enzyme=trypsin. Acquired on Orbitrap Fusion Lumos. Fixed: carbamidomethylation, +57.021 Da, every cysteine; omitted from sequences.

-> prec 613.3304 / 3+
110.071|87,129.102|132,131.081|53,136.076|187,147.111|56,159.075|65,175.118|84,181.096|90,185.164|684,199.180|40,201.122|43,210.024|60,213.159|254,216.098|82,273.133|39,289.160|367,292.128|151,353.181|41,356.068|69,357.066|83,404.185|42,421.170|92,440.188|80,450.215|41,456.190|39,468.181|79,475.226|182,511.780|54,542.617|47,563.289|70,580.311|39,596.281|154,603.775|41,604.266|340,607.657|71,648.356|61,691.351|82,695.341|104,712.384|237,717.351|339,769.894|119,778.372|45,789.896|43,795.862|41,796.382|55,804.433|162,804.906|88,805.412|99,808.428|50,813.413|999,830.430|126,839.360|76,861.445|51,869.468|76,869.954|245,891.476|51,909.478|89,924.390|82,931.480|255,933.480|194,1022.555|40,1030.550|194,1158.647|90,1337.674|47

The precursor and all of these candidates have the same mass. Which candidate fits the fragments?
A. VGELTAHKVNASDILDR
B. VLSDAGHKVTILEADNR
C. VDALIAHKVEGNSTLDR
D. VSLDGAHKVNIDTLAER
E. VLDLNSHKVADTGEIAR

Answer: B
b and y ions matched: 2 for A, 17 for B, 3 for C, 9 for D and 5 for E.

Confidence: 0.99
Interpreted peaks:
- y1 +R, 175.118
- y2 +N, 289.160
- y3 +D, 404.185
- y4 +A, 475.226
- y5 +E, 604.266
- y6 +L, 717.351
- y7 +I, 830.430
- y8 +T, 931.480
- y9 +V, 1030.550
- y10 +K, 1158.647
- y11++ +H, 648.356
- y13++ +AG, 712.384
- y14++ +D, 769.894
- y15++ +S, 813.413
- y16++ +L, 869.954
- b2 +VL, 213.159
- b8, 808.428
- y15-NH3++, 804.906
- y16-NH3++, 861.445
- a2, 185.164
- parent-NH3+++, 607.657
- int(LS), 201.122
- imm. H, 110.071
- y15-NH3++ iso1, 805.412